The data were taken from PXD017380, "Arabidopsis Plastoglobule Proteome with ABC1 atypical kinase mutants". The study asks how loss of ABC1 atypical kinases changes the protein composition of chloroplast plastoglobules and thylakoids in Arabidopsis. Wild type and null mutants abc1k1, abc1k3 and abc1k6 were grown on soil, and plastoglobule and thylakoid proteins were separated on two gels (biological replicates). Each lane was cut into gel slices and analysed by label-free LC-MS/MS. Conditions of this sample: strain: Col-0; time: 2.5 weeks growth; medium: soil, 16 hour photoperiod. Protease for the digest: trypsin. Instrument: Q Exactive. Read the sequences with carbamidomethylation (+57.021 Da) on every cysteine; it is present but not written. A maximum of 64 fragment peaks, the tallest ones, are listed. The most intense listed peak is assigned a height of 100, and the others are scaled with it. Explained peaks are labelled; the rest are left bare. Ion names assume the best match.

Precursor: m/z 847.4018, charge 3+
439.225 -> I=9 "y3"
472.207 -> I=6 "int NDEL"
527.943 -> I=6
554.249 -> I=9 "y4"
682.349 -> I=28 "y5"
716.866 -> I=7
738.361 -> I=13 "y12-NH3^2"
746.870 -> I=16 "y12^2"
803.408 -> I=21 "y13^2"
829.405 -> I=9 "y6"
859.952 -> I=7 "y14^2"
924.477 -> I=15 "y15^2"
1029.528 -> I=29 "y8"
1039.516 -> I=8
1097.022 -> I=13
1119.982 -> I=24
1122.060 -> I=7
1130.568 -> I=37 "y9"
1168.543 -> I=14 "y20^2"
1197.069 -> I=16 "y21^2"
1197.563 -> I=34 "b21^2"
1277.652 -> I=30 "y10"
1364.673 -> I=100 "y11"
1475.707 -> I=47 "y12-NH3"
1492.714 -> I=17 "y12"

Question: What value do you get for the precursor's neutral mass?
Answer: 2539.184 Da [(m/z − 1.00728) × 3].

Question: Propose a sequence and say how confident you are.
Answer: FGGSDNDELLQSFTSLFKDEYK
Match confidence: 0.99

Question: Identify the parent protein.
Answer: Fatty-acid-binding protein 1 (FAP1, Q9M1X2), residues 191 to 212.

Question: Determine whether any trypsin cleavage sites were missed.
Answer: The chain stayed uncut after K18, which makes 1.